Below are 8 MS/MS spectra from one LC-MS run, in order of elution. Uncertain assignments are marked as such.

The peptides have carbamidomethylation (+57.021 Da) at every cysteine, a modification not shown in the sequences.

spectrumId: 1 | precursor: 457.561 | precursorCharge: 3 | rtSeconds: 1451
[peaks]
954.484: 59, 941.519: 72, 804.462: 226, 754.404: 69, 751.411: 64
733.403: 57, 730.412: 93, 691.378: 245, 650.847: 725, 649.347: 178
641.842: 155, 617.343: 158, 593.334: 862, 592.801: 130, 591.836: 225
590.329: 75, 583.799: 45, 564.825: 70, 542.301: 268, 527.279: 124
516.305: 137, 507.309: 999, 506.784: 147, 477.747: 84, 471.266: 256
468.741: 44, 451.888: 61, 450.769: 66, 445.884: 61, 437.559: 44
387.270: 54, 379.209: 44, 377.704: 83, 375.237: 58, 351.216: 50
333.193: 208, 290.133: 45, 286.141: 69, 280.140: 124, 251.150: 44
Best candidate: WMVAEHTFRPP, 90%
Modified residues: none
Source protein: Homogentisate 1,2-dioxygenase (hmgA, Q1D8L9)
Assignments: 617.34 is y5, 592.80 is y10(2+), 527.28 is y9(2+), 477.75 is y8(2+), 377.70 is y6(2+), 754.40 is y6, 451.89 is parent-NH3(3+), 954.48 is y8, 351.22 is y3-H2O, 290.13 is a2, 583.80 is y10-H2O(2+), 468.74 is y8-H2O(2+)

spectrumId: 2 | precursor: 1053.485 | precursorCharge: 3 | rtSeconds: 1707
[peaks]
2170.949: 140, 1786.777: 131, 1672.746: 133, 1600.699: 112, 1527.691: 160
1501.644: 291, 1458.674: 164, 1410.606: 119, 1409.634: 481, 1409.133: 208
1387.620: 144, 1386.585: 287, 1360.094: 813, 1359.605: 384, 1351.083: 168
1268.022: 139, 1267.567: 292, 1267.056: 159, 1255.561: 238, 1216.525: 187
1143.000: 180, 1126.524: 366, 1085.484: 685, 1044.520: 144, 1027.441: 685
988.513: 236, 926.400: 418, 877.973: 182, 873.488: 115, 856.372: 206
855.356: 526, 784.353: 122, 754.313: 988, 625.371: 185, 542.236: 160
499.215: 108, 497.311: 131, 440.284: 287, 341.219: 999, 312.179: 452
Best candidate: LQVVGQTFDPNTADAVDMEVTATPDDDHR picked at isotope +1, 99%
Modified residues: none
Source protein: Protein GrpE (grpE, Q1D4B8)
Assignments: 341.22 is b3, 754.31 is y6, 1027.44 is y9, 1085.48 is y20(2+), 855.36 is y7, 1409.63 is y26(2+) iso1, 312.18 is y2, 926.40 is y8, 1359.61 is y25(2+), 1126.52 is y10, 1267.57 is y23(2+) iso1, 1501.64 is y13, 440.28 is b4, 1386.59 is y12, 1255.56 is y11, 988.51 is b9, 1409.13 is y26(2+), 1216.53 is y22(2+), 625.37 is b6, 1143.00 is y21(2+), 1351.08 is y25-NH3(2+), 1458.67 is y27(2+), 542.24 is y4, 1267.06 is y23(2+), 497.31 is b5, 1786.78 is y16, 873.49 is b8, 1600.70 is y14, 499.22 is PNTAD internal

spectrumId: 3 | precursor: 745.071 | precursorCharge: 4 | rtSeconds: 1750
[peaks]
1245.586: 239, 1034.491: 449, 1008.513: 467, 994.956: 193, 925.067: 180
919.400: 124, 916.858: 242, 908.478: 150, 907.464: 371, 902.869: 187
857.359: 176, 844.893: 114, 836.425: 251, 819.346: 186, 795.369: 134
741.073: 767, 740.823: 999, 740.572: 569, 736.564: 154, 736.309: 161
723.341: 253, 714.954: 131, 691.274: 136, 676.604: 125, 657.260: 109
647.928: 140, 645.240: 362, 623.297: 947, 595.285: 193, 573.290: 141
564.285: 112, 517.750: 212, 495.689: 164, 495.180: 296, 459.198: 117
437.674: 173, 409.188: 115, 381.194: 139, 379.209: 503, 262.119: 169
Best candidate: GFGFIAQDDGGADVFCHHTAIQTDGFR and a calcium ion in place of two protons (+37.947 Da), position not fixed by the fragments, 90%
Source protein: Cold-shock protein CspA (cspA, Q1DBV4)
Assignments: 740.82 is parent-NH3(4+), 741.07 is parent-NH3(4+) iso1, 740.57 is parent-H2O(4+), 379.21 is y3, 1008.51 is y9, 907.46 is y8, 723.34 is y6, 836.43 is y7, 916.86 is b17(2+), 595.29 is y5, 994.96 is y18(2+), 819.35 is y22(3+), 925.07 is y25(3+), 262.12 is b3, 573.29 is y10(2+), 381.19 is a4, 795.37 is y13(2+), 409.19 is b4, 564.29 is y10-H2O(2+), 657.26 is b18(3+)

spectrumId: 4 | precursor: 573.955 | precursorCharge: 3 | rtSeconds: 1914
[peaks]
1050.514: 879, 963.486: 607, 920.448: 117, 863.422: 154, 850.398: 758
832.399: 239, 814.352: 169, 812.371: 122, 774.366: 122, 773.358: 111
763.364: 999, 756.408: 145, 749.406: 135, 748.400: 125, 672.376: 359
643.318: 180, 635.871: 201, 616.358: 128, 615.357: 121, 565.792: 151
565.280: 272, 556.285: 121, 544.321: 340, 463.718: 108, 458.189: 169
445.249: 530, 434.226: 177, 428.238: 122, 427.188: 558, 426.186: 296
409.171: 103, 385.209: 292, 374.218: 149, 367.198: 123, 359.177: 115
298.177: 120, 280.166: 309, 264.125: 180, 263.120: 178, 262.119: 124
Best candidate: VMQWIDICGAVAAQR picked at isotope +2, 99%
Modified residues: only the fixed ones
Source protein: Thioesterase domain protein (MXAN_2590, Q1D964)
Assignments: 445.25 is y4, 672.38 is y7, 544.32 is y5, 832.40 is y8, 374.22 is y3, 616.36 is y6 iso1, 774.37 is b6 iso1, 615.36 is y6, 359.18 is b3, 773.36 is b6

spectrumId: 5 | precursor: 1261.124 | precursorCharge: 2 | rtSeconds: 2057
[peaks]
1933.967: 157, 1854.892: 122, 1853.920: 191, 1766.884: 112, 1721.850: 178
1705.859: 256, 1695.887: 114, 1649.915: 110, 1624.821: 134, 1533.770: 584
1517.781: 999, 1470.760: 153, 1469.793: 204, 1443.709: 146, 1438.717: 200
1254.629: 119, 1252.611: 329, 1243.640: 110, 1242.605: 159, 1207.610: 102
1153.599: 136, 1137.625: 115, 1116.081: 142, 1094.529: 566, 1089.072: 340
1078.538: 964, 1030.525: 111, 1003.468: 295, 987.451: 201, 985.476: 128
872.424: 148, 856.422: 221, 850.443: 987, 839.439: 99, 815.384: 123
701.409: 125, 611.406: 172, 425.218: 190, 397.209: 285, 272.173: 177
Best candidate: SAMPALDLGMPSAAIPM(ox)PPPSAEPR picked at isotope +1, 70%; alternatively SAM(ox)PALDLGMPSAAIPMPPPSAEPR picked at isotope +1, 10%; alternatively SAMPALDLGM(ox)PSAAIPMPPPSAEPR picked at isotope +1, 10%
Source protein: Serine-threonine protein kinase (MXAN_1088, Q1DDC5)
Assignments, assuming the first: 850.44 is y8, 1533.77 is y15, 1094.53 is y10, 397.21 is PALD internal, 856.42 is b9, 987.45 is b10, 1721.85 is y17, 272.17 is y2, 1242.61 is b13, 1116.08 is y22(2+), 1030.53 is y10-CH4SO, 1207.61 is y11

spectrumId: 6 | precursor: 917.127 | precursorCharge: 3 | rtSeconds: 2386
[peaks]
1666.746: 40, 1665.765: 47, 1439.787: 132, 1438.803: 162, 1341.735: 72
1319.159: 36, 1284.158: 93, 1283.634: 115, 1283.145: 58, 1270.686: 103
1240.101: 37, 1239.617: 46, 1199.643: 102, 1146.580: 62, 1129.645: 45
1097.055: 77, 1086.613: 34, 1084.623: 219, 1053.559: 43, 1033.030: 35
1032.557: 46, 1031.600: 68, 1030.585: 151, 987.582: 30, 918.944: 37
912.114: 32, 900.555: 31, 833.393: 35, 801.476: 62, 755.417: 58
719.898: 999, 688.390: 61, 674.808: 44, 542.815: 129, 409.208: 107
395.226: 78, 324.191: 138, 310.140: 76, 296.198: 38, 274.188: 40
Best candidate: IASGEVENLGDASTLADPSVLDELLAK and a sodium ion in place of a proton (+21.982 Da), position not fixed by the fragments, 40%
Assignments: 1084.62 is y10, 542.82 is y10(2+), 1270.69 is y12, 1199.64 is y11, 1097.06 is y21(2+), 801.48 is y7, 1146.58 is y22(2+), 688.39 is y6, 1283.15 is y25(2+), 1665.77 is b17, 1239.62 is y24(2+), 900.56 is y8, 987.58 is y9

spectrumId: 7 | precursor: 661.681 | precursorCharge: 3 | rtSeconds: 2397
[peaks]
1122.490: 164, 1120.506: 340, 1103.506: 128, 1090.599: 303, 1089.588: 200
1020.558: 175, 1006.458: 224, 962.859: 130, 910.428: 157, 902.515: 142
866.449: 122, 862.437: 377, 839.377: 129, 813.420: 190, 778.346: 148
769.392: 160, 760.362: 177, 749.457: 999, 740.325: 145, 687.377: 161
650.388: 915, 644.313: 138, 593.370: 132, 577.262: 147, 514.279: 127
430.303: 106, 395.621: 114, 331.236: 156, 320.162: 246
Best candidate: MPVYEGTLDNIVGYVIAK picked at isotope +1, 90%
Modified residues: none
Source protein: CBS/transporter associated domain protein (MXAN_4795, Q1D316)
Assignments: 749.46 is y7, 650.39 is y6, 1120.51 is b10, 320.16 is VGY internal, 1006.46 is b9, 331.24 is y3, 778.35 is b7, 593.37 is y5, 430.30 is y4

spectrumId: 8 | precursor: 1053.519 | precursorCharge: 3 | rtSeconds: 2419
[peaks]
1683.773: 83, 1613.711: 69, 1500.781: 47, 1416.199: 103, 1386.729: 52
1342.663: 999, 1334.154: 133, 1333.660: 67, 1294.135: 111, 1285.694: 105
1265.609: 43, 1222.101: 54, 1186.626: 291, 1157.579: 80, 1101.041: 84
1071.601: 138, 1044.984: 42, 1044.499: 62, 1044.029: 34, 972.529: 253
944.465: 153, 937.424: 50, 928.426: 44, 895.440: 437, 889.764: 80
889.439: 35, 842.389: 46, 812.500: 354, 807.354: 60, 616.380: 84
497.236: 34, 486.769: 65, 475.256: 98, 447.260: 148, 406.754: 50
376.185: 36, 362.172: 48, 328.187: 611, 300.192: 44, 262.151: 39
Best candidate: not identified

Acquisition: Sample organism: Myxococcus xanthus DK 1622. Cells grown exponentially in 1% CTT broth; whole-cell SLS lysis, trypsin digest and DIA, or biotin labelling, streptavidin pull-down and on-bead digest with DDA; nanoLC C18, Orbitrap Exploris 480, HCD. Protease for the digest: trypsin. Spectra were acquired by HCD fragmentation; the instrument was Orbitrap Exploris 480.